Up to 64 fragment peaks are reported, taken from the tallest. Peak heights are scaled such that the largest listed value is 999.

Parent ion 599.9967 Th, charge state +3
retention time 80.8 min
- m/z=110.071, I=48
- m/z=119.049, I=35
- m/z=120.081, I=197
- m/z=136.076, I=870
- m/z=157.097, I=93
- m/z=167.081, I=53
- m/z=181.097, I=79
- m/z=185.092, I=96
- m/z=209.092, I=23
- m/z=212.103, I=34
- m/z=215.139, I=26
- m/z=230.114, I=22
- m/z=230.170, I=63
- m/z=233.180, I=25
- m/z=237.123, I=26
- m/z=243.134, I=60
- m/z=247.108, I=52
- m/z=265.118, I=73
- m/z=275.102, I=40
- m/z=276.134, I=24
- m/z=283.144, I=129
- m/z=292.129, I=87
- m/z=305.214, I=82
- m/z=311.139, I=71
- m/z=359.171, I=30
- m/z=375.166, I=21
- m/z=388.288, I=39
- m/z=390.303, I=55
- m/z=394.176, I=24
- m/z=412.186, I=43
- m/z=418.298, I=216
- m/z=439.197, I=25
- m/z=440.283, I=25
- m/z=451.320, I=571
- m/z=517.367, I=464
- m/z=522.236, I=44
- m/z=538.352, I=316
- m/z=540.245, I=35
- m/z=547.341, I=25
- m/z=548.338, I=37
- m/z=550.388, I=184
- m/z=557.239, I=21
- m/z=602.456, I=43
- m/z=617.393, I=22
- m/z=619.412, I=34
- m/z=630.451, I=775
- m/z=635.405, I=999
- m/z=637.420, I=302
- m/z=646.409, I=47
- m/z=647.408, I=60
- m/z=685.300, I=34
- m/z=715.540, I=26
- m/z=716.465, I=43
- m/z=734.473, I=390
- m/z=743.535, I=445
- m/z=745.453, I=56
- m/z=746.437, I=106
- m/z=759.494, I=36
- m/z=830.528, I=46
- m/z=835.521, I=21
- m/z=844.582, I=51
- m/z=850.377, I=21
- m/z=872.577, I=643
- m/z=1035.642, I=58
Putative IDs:
- YFQTYFLTPSVK[TMTpro] - near certain, 99%
PTMs: a TMTpro tag on K12
Molecular formula: C82[13C]7H129N15[15N]2O22
Calculated monoisotopic mass: 1796.9674 Da
Error: +0.5 ppm
Explained intensity: 36%
Protein's organism: Rattus norvegicus
Order not shown by the fragments: Y1-F2
Fragment annotation: 451.320 y1 | 550.388 y2 | 637.420 y3 | 734.473 y4 | 835.521 y5 | 548.338 y7^2 | 311.139 b2 | 439.197 b3 | 540.245 b4 | 850.377 b6 | 619.412 y3-18 | 716.465 y4-18 | 522.236 b4-18 | 685.300 b5-18 | 283.144 a2 | 394.176 int. TYF-18 | 412.186 int. TYF | 120.081 imm. F | 136.076 imm. Y | 305.214 tag ion

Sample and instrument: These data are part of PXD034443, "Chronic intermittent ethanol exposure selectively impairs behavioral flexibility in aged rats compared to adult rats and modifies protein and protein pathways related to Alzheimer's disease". Source organism: Rattus norvegicus. The sample: material: hippocampus; time: young adult (8 weeks old at start); tmt mix: ethanol gavage and water gavage rats; fraction: 15. The proteins had been digested by trypsin. The instrument in this experiment was Q Exactive HF.